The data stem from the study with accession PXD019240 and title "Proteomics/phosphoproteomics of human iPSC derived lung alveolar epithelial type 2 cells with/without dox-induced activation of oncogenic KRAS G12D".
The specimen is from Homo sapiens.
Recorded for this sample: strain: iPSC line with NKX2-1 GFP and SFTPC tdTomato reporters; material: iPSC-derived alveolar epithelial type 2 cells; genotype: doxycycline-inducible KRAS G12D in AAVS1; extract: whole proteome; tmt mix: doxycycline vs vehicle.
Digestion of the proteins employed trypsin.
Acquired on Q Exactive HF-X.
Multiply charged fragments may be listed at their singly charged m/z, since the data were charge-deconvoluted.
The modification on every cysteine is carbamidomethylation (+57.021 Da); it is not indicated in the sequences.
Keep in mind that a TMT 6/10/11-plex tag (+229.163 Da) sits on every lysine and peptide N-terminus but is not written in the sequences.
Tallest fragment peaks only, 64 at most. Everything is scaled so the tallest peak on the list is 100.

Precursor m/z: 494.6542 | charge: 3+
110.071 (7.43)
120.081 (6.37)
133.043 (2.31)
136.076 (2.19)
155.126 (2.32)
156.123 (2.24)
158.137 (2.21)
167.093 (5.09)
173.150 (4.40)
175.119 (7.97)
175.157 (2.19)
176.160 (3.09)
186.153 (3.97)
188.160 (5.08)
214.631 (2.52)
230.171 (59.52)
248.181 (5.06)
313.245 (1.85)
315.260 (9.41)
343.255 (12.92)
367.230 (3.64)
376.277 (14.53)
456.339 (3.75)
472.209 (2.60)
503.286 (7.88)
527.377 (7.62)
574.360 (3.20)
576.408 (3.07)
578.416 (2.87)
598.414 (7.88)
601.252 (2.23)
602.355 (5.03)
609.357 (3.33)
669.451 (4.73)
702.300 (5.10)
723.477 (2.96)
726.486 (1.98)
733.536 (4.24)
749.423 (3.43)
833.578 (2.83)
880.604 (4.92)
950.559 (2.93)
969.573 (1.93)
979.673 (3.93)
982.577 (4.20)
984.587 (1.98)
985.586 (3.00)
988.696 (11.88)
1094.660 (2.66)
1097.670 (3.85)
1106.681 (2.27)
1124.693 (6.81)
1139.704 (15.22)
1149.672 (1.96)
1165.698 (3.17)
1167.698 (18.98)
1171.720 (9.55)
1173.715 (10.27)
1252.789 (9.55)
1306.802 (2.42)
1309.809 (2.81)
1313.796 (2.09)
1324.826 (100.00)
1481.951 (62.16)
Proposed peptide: IIAATFLFK (confidence 0.95)
Bond coverage: 5 of 8
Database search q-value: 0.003
Protein's organism: Homo sapiens
Precursor neutral mass: 1480.941 Da
Order not fixed by the main ion series: T5-F8
Ion assignments:
120.081: imm F
230.171: cleaved tag
315.260: a1
343.255: b1
376.277: y1
456.339: b2
527.377: b3
598.414: b4
1106.681: b8
1139.704: y8
1481.951: parent